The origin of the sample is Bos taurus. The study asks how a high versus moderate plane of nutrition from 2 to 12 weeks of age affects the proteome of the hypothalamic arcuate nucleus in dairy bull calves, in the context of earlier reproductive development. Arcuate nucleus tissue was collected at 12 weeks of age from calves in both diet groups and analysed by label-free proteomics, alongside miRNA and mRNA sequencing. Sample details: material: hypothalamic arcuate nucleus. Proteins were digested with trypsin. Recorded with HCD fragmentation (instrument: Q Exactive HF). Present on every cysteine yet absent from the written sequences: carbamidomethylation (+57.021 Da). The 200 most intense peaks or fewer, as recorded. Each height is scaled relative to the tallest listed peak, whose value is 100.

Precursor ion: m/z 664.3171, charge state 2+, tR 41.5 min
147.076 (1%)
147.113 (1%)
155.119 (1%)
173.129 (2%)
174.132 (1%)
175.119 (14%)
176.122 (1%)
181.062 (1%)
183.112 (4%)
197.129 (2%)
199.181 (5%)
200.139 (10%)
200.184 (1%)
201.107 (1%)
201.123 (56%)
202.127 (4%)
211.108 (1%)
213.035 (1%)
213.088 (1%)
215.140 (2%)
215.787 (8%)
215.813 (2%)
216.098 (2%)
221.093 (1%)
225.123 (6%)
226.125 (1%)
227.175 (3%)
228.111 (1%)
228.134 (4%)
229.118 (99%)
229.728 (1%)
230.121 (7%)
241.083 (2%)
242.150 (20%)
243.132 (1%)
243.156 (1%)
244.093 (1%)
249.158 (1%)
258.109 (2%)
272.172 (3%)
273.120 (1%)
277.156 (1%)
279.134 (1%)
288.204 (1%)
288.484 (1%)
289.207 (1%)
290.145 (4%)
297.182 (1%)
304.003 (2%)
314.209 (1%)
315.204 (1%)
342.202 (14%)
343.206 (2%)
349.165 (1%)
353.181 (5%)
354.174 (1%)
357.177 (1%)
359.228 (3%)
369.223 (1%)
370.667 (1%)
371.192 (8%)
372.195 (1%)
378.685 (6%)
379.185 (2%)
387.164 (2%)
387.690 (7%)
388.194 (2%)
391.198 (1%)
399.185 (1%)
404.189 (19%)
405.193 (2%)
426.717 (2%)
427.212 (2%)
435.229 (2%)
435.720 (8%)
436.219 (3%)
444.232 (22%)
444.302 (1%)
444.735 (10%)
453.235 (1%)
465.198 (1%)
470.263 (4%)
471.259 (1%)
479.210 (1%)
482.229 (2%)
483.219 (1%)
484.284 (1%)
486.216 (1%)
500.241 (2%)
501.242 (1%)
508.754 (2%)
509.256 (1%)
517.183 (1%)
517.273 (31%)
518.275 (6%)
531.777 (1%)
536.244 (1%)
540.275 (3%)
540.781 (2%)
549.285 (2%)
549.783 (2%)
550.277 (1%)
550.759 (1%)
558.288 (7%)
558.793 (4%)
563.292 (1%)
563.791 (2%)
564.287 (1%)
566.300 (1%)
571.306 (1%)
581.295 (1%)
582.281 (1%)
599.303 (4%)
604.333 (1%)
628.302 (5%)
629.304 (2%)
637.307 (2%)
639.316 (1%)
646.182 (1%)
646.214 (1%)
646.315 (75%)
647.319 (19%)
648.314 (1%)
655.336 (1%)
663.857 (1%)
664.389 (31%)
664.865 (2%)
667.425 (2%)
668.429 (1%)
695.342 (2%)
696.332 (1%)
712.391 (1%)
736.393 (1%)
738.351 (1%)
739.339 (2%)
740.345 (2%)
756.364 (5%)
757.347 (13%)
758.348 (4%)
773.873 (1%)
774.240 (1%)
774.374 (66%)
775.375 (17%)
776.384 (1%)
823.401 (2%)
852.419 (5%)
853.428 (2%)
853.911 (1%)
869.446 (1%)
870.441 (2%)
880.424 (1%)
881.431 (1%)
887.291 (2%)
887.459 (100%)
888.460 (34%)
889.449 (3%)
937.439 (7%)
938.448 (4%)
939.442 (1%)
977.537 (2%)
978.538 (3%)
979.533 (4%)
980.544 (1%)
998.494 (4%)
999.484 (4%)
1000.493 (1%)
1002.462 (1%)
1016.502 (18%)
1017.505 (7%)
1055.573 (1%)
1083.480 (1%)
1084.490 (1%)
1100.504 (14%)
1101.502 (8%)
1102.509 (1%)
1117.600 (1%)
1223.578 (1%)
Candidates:
- NIYNQEEYVR | fairly confident, 90%
PTMs: none
Elemental formula: C58H86N16O20
Calculated monoisotopic mass: 1326.6204 Da
Precursor mass error: -0.6 ppm
Explained intensity: 7%
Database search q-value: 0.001
Protein match: Major histocompatibility complex class II (DQB1, P79444)
Residues: 22-31
Taxon: Bos taurus
Interpreted peaks: 175.119 (y1) | 566.300 (y4) | 695.342 (y5) | 823.401 (y6) | 937.439 (y7) | 1100.504 (y8) | 550.759 (y8^2) | 228.134 (b2) | 391.198 (b3) | 1083.480 (y8-17) | 211.108 (b2-17) | 200.139 (a2) | 176.122 (y1 isotope) | 938.448 (y7 isotope) | 1084.490 (y8-17 isotope) | 1101.502 (y8 isotope) | 1102.509 (y8 2nd isotope)